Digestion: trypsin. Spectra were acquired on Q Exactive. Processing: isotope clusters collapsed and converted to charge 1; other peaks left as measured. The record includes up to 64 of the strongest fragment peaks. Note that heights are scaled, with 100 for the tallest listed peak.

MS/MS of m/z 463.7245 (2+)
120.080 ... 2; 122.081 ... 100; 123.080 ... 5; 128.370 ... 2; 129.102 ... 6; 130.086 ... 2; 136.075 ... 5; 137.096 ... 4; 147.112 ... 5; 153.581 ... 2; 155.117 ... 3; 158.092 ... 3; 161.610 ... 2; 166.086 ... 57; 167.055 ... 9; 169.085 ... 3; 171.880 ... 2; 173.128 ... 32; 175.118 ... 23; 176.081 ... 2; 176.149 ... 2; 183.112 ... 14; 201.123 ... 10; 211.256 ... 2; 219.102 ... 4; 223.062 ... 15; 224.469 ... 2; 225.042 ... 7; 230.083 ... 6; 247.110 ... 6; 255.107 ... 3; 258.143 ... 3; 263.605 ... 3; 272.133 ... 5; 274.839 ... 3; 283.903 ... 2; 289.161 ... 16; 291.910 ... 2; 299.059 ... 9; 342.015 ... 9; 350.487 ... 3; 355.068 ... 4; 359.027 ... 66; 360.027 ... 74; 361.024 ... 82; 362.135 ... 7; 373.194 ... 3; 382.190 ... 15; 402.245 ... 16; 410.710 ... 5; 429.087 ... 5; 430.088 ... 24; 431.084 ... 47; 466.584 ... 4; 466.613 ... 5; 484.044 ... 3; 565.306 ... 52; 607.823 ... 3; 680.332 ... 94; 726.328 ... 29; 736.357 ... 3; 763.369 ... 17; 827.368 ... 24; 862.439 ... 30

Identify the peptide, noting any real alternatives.
1) VM[+15.9949]DYINR - very high, 99%

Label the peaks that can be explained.
y(1) at 175.118 | y(2) at 289.161 | y(3) at 402.245 | y(4) at 565.306 | y(5) at 680.332 | y(6) at 827.368 | b(2) at 247.110 | b(3) at 362.135 | y(1)-17 at 158.092 | y(2)-17 at 272.133 | y(6)-64 at 763.369 | b(2)-64 at 183.112 | Y immonium at 136.075